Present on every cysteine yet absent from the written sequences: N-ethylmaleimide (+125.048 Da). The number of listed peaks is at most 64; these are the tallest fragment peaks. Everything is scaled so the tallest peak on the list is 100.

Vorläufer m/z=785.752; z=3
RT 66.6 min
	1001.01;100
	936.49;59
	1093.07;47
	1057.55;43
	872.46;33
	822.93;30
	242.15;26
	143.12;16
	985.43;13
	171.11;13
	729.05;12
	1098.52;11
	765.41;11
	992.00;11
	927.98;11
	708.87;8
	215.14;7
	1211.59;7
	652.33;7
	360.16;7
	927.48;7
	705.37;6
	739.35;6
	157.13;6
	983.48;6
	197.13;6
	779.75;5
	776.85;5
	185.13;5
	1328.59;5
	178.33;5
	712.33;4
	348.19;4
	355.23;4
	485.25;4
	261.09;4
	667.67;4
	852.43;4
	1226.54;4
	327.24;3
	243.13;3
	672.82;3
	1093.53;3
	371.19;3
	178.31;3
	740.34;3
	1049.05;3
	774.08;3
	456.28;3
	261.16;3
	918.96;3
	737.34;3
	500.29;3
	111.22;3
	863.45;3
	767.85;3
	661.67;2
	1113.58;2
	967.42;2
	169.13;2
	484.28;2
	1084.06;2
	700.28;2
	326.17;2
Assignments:
- a2, 143.12
- int(LA-CO), 157.13
- b2, 171.11
- int(LA), 185.13
- int(LE-CO), 215.14
- b3, 242.15
- int(LE), 243.13
- y2, 261.16
- a4, 327.24
- y3, 348.19
- b4, 355.23
- int(LEQ), 371.19
- a5, 456.28
- b5, 484.28
- y4, 485.25
- y11 2+, 652.33
- y18 3+, 705.37
- y12 2+, 708.87
- y19 3+, 729.05
- y13 2+, 765.41
- parent-H2O 3+, 779.75
- y14 2+, 822.93
- y8-H2O, 852.43
- y15-H2O 2+, 863.45
- y15 2+, 872.46
- y16-NH3 2+, 927.98
- y16 2+, 936.49
- y17-H2O 2+, 992.00
- y17 2+, 1001.01
- y18-NH3 2+, 1049.05
- y18 2+, 1057.55
- y19-H2O 2+, 1084.06
- y19 2+, 1093.07
Plausible peptides: {"GLALEQVDILYRNSNALHSNK": "99%"}
Formula: C102H167N31O33; Calculated monoisotopic mass: 2354.2343 Da; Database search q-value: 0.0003

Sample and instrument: The study's record names Yarrowia lipolytica and Rhodotorula toruloides. Sample details: strain: IFO0880; material: cells; method: label-free data-dependent acquisition, Orbitrap Fusion Lumos. Digest: trypsin. The method of fragmentation was HCD.